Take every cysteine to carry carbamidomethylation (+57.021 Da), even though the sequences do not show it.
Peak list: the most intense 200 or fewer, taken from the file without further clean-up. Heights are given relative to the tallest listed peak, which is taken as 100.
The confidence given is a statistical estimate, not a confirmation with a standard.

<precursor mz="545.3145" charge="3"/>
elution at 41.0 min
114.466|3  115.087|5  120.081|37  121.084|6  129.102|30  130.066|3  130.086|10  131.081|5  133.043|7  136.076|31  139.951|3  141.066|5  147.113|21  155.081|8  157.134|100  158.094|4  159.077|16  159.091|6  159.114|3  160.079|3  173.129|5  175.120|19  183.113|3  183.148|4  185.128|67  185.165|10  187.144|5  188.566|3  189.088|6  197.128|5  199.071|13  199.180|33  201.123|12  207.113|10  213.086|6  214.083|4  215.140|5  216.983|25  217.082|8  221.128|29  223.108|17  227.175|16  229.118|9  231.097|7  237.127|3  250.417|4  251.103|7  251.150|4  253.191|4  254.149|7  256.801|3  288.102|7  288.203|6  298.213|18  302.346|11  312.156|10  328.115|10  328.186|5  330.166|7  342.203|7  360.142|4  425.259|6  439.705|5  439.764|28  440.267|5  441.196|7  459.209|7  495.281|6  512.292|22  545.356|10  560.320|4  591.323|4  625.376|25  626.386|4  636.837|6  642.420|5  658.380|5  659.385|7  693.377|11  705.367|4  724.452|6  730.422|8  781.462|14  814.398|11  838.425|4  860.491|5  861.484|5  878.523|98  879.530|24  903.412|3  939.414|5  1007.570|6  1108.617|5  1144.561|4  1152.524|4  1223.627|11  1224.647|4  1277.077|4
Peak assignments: 175.120 -> y1 +R; 288.203 -> y2 +I; 425.259 -> y3 +H; 512.292 -> y4 +S; 625.376 -> y5 +I; 724.452 -> y6 +V; 781.462 -> y7 +G; 878.523 -> y8 +P; 439.764 -> y8^2; 1007.570 -> y9 +E; 1108.617 -> y10 +T; 1223.627 -> y11 +D; 185.128 -> b2 +AI; 298.213 -> b3 +L; 730.422 -> b14^2; 158.094 -> y1-17; 861.484 -> y8-17; 495.281 -> y9-18^2; 157.134 -> a2; 155.081 -> int. PG; 173.129 -> int. IS-28; 183.113 -> int. IS-18; 189.088 -> int. DT-28; 199.071 -> int. DT-18; 199.180 -> int. IL-28; 201.123 -> int. IS; 213.086 -> int. TE-18; 217.082 -> int. DT; 227.175 -> int. IL; 229.118 -> int. LD; 231.097 -> int. TE; 251.150 -> int. HI; 254.149 -> int. PGV; 312.156 -> int. LDT-18; 330.166 -> int. LDT; 342.203 -> int. LLD; 459.209 -> int. LDTE; 591.323 -> int. PGVISH; 440.267 -> y8^2 iso1; 626.386 -> y5 iso1; 879.530 -> y8 iso1
Candidate: AILLDTEPGVISHIR
How sure: 99%
Mods: none
Calculated monoisotopic mass: 1632.9199 Da
Precursor error: +1.1 ppm
Backbone bonds with an ion: 13 of 14
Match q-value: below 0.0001
Source protein: Tubulin gamma chain (QR46_0781, A0A132NZW1)
Taxon: Giardia duodenalis
Order taken from the database: A1-I2

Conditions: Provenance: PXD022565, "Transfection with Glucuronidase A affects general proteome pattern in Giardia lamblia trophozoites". The sample derives from Giardia duodenalis assemblage B. Sample conditions: strain: WBC6; material: trophozoites; genotype: wild type (untransfected); medium: modified TYI-S-33. Digestion of the proteins employed trypsin. Tandem mass spectra were obtained on Q Exactive HF by means of HCD fragmentation.